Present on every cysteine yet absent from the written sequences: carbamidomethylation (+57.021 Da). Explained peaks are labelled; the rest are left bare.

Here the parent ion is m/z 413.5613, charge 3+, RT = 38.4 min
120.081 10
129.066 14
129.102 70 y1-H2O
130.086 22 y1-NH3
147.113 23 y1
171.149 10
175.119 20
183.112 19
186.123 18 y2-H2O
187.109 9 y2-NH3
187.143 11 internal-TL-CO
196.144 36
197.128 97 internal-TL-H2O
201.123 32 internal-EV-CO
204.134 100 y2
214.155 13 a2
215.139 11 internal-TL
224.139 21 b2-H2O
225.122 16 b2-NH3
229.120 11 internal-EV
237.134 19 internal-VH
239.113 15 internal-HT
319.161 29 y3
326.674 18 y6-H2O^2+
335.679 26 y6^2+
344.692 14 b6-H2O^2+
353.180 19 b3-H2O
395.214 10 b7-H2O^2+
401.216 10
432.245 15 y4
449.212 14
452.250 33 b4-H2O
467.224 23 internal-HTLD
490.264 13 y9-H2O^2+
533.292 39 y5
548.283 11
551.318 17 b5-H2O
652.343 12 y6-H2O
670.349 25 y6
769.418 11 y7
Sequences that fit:
1. QLEVVHTLDGK (prob. 99%)
PTMs: none
Precursor error: -3.7 ppm
Matched intensity: 85%
Protein's organism: Mus musculus

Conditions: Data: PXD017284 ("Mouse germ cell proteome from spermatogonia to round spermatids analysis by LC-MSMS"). Taxon: Mus musculus. Conditions of this sample: material: male germ cells; time: round spermatids; fraction: fraction 1. Protease: trypsin. Acquisition: HCD on Q Exactive HF.